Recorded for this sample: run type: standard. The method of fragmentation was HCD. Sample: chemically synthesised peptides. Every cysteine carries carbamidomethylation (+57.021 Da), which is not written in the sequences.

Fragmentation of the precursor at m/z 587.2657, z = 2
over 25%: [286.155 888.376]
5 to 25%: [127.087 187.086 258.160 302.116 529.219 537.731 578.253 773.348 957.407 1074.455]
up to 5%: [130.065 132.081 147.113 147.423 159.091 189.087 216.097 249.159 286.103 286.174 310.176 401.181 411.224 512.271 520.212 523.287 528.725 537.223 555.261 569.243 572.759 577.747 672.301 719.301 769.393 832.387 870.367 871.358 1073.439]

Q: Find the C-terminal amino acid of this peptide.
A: K, that is, lysine.

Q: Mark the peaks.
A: 147.113 = y1 +K; 310.176 = y2 +Y; 411.224 = y3 +T; 512.271 = y4 +T; 672.301 = y5 +C; 773.348 = y6 +T; 888.376 = y7 +D; 1074.455 = y8 +W; 537.731 = y8++; 286.155 = b2 +VW; 401.181 = b3 +D; 870.367 = y7-H2O; 528.725 = y8-H2O++; 529.219 = y8-NH3++; 258.160 = a2; 302.116 = int. WD; 159.091 = immonium W

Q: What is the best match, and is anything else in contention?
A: VWDTCTTYK, 99%

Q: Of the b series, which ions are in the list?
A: b2 and b3.